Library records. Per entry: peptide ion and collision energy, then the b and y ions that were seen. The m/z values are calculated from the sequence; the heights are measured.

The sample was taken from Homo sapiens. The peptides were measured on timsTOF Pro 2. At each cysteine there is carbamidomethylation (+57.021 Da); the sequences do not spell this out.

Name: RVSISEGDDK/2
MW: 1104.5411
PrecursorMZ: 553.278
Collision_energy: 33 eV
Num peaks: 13
262.1397 82 y2
377.1667 92 y3
434.1881 83 y4
456.2929 84 b4
543.3250 55 b5
563.2308 100 y5
650.2628 74 y6
672.3675 12 b6
729.3890 56 b7
844.4159 65 b8
850.3788 59 y8
949.4473 53 y9
959.4429 87 b9

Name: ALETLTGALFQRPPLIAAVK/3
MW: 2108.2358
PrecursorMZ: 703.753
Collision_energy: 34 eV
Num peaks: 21
314.1711 61 b3
317.2183 52 y3
388.2554 48 y4
415.2187 43 b4
482.8188 72 y9++
501.3395 41 y5
629.3505 18 b6
676.9243 91 y12++
686.3719 28 b7
712.4428 34 y13++
740.9536 89 y14++
757.4091 8 b8
791.4774 62 y15++
804.9590 57 b15++
808.5291 35 y8
848.0194 49 y16++
898.5433 100 y17++
963.0646 68 y18++
964.6302 45 y9
1239.7572 37 y11
1480.8999 45 y14

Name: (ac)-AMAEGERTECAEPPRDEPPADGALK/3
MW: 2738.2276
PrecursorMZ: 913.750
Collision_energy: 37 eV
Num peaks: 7
388.2554 50 y4
681.8542 91 y13++
768.4250 12 y8
921.8909 100 b16++
986.4122 93 b17++
1176.4969 93 b21++
1297.0684 89 b24++

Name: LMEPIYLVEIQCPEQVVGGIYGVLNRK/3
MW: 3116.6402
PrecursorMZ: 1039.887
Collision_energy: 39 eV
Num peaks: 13
245.1318 86 b2
374.1744 75 b3
510.3035 93 y9++
584.3112 66 b5
747.3746 54 b6
860.4586 46 b7
894.9749 100 y16++
1015.5462 76 y18++
1080.0675 85 y19++
1129.6017 62 y20++
1186.1438 75 y21++
1267.6754 82 y22++
1372.7438 69 y24++

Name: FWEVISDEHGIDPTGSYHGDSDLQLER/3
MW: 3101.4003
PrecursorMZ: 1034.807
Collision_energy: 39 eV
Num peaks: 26
304.1616 34 y2
334.1550 45 b2
463.1976 100 b3
545.3042 95 y4
562.2660 45 b4
585.2809 78 y10++
658.3882 40 y5
675.3501 50 b5
789.3632 30 y14++
837.8895 80 y15++
860.4472 40 y7
877.4091 34 b7
951.9451 60 y17++
980.4557 79 y18++
1032.4956 51 y9
1035.9633 82 b18++
1048.9852 77 y19++
1113.5065 82 y20++
1121.9874 78 b20++
1143.5105 45 b9
1171.0200 66 y21++
1214.5360 74 y22++
1271.0780 98 y23++
1385.1335 79 y25++
1428.6431 60 b12
1674.7719 57 y15